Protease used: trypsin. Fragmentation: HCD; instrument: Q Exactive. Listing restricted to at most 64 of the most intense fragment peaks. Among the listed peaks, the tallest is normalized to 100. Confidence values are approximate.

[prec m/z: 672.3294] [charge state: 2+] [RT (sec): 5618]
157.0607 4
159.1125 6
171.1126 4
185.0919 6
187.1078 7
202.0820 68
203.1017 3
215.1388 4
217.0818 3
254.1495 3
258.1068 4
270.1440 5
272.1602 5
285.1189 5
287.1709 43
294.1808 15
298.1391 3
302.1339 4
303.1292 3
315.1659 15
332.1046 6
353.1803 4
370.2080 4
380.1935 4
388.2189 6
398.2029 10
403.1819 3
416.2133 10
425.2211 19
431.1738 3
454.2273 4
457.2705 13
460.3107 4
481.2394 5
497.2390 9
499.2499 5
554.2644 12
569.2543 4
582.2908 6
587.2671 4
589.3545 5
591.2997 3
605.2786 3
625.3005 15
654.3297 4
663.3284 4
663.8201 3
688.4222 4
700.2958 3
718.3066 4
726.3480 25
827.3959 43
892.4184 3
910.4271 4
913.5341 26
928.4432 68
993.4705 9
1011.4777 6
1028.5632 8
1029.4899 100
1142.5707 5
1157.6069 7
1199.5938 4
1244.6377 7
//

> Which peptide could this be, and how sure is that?
  SGGLTTTTAEMFK, probability 0.99

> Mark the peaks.
294.1808 (y2), 425.2211 (y3), 554.2644 (y4), 625.3005 (y5), 726.3480 (y6), 827.3959 (y7), 928.4432 (y8), 1029.4899 (y9), 1142.5707 (y10), 1199.5938 (y11), 202.0820 (b3), 315.1659 (b4), 416.2133 (b5), 910.4271 (y8-H2O), 1011.4777 (y9-H2O), 591.2997 (y11-H2O(2+)), 398.2029 (b5-H2O), 499.2499 (b6-H2O), 287.1709 (a4), 388.2189 (a5), 663.3284 (prec-H2O(2+)), 663.8201 (prec-NH3(2+)), 171.1126 (GL internal), 185.0919 (TT-H2O internal), 203.1017 (TT internal), 215.1388 (LT internal), 254.1495 (GLT-H2O internal), 272.1602 (GLT internal), 302.1339 (TAE internal), 403.1819 (TTAE internal)

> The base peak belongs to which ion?
You are looking at y9 at m/z 1029.4899, which corresponds to the last 9 residues (TTTTAEMFK), charge 1+.